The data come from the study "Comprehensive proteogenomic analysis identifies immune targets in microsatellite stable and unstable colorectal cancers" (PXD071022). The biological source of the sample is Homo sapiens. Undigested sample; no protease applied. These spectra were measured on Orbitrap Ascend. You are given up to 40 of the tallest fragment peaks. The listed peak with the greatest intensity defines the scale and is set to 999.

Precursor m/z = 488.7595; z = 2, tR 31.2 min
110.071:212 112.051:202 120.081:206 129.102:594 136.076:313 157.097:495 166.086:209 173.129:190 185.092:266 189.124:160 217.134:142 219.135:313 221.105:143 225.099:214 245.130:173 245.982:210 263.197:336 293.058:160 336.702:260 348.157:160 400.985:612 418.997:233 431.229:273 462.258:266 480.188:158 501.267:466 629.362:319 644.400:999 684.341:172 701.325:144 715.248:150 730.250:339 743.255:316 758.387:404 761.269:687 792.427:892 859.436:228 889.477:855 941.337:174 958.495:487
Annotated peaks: 136.076 Imm-Y; 157.097 a(2); 185.092 b(2); 219.135 y(2); 348.157 b(3); 501.267 y(5); 629.362 y(6); 758.387 b(7); 792.427 y(7); 859.436 b(8); 889.477 y(8)
Peptide call: SPYKPGQTV - 0.99
Modified residues: none; Monoisotopic mass: 975.5025 Da; Precursor mass error: +1.9 ppm; Backbone bonds with an ion: 6 of 8; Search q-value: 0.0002; Source protein: Zinc finger protein 503 (ZNF503, Q96F45); Location: 341-349; Organism: Homo sapiens; Order taken from the database: P5-Q7